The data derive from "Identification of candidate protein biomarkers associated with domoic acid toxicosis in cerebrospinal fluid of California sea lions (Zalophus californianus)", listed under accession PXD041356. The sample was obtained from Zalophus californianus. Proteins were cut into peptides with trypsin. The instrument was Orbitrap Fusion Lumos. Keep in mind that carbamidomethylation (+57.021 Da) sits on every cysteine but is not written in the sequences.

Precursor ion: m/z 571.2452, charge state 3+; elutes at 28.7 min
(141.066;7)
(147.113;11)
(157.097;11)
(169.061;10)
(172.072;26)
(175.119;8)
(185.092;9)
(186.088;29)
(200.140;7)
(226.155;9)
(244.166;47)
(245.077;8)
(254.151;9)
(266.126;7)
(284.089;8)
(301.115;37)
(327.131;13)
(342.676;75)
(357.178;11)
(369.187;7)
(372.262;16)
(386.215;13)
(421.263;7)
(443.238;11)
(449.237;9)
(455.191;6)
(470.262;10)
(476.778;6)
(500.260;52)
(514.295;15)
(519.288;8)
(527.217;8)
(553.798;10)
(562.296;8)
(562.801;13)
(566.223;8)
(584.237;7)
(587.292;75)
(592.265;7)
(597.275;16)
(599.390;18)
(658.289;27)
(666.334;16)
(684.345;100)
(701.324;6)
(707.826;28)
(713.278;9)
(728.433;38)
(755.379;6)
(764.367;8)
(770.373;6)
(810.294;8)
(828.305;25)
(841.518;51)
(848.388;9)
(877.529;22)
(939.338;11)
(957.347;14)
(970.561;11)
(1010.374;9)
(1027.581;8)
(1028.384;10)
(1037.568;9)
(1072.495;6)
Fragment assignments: 157.097 PS-CO internal | 175.119 y(1) | 185.092 PS internal | 245.077 ED internal | 327.131 b(4) | 342.676 y(8) 2+ | 369.187 y(4)-NH3 | 386.215 y(4) | 443.238 y(5) | 455.191 b(6) | 500.260 y(6) | 566.223 b(7)-H2O | 584.237 b(7) | 587.292 y(7) | 666.334 y(8)-H2O | 684.345 y(8) | 713.278 b(8) | 755.379 y(9) | 810.294 b(9)-H2O | 828.305 b(9) | 939.338 b(10)-H2O | 957.347 b(10) | 1010.374 b(11)-H2O | 1028.384 b(11)
Peptide matches:
* GPGDGAEEDEAPSGGPGGR, secure
Mods: none
Elemental formula: C67H102N22O31
Theoretical neutral mass: 1710.7081 Da
Mass error: +3.3 ppm
Explained intensity: 46%
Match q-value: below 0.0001
From protein: Cell cycle exit and neuronal differentiation protein 1 (CEND1, A0A6J2C0G7)
Organism: Zalophus californianus
Another precursor seems to contribute: NGELENIKPK (2+), giving 147.113 y(1) | 172.072 b(2) | 244.166 y(2) | 301.115 b(3) | 372.262 y(3) | 599.390 y(5) | 728.433 y(6) | 770.373 b(7) | 841.518 y(7) | 970.561 y(8) | 1027.581 y(9)